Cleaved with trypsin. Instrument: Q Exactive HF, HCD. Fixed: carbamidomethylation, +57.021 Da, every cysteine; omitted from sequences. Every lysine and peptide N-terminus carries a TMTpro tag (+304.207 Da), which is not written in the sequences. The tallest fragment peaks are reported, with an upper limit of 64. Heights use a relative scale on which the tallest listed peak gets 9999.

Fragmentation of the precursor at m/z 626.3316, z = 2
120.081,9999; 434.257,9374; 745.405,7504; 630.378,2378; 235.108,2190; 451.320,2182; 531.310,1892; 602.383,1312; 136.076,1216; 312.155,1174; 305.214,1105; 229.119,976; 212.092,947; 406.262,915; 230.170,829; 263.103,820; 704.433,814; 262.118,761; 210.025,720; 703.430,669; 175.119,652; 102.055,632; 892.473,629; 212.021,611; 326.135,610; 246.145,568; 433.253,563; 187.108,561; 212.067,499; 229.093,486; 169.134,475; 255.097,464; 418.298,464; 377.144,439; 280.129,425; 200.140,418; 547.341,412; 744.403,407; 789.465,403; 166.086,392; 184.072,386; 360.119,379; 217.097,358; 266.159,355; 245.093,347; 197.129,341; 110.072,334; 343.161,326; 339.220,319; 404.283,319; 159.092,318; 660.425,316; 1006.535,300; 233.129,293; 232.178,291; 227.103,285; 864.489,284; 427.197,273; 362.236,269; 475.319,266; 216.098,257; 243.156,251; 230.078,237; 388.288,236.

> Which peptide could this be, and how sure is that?
1. EPVDFNNL: 0.95

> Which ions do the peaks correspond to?
y2 246.15; b1 434.26; b2 531.31; b3 630.38; b4 745.41; b5 892.47; y2-NH3 229.12; y3-NH3 343.16; a1 406.26; a3 602.38; internal PV-CO 169.13; internal PV 197.13; internal NN 229.09; internal DF-CO 235.11; internal FN 262.12; internal DF 263.10; internal PVD 312.16; internal DFN 377.14; imm E 102.06; imm F 120.08; intact tag 305.21

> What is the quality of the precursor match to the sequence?
Against the calculated m/z of 626.3307, the error is +1.5 ppm.

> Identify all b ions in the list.
b1, b2, b3, b4 and b5.

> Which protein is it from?
ATP synthase subunit O, mitochondrial (At5g13450, Q96251), residues 231 to 238; the same sequence is also encoded elsewhere (other genes: 2).

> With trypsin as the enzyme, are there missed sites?
Count: 0.